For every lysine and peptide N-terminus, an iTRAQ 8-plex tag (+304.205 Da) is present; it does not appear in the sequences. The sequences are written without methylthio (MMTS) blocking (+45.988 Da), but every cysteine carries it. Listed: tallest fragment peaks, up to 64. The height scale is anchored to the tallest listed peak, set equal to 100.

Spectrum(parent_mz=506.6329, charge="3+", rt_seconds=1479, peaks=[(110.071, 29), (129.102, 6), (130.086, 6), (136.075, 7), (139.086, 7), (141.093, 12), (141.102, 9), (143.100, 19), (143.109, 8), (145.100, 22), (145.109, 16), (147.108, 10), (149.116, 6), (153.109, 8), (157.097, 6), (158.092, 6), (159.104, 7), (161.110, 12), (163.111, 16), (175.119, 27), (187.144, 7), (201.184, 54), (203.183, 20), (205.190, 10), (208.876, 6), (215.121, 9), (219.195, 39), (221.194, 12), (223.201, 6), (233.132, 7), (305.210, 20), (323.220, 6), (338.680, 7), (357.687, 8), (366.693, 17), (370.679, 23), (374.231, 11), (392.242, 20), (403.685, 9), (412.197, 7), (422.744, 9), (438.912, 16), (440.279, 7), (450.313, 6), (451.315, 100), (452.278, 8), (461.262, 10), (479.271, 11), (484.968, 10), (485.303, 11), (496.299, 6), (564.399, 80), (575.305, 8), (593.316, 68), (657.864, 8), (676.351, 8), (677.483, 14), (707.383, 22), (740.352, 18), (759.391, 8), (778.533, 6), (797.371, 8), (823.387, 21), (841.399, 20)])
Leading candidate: SSNM(ox)TLLK 0.99
Modifications: oxidation on M4
Elemental formula: C51[13C]14H116N16[15N]2O20S
Calculated monoisotopic mass: 1516.8744 Da
Error: +1.6 ppm
Cleavages seen: 7 of 7
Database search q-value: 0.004
Precursor neutral mass: 1516.877 Da
Specificity: one end was not made by the enzyme
Order not shown by the fragments: none
Assignments:
| m/z | ion |
|---|---|
| 451.315 | y1 |
| 564.399 | y2 |
| 593.316 | b3 |
| 823.387 | b5-H2O |
| 841.399 | b5 |
| 305.210 | intact tag |
| 392.242 | b1 |
| 740.352 | b4 |
| 677.483 | y3 |
| 479.271 | b2 |
| 461.262 | b2-H2O |
| 676.351 | b4-CH4SO |
| 575.305 | b3-H2O |
| 778.533 | y4 |

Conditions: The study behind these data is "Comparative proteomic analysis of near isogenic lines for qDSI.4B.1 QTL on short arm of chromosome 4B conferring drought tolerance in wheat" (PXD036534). Sample source (organism): Triticum aestivum. Near-isogenic wheat lines differing at the drought tolerance QTL qDSI.4B.1 on chromosome 4BS (tolerant versus susceptible isolines) were grown under well-watered or drought stress conditions, and flag leaves were sampled 7 days after anthesis. Leaf proteomes were compared by iTRAQ 8-plex labelling to find proteins behind the tolerance, with three biological replicates. Sample conditions: strain: near-isogenic line pair qDSI.4B.1-8; material: flag leaf; time: 7 days after anthesis; fraction: 8. Digestion: trypsin. The spectra were recorded on Q Exactive HF.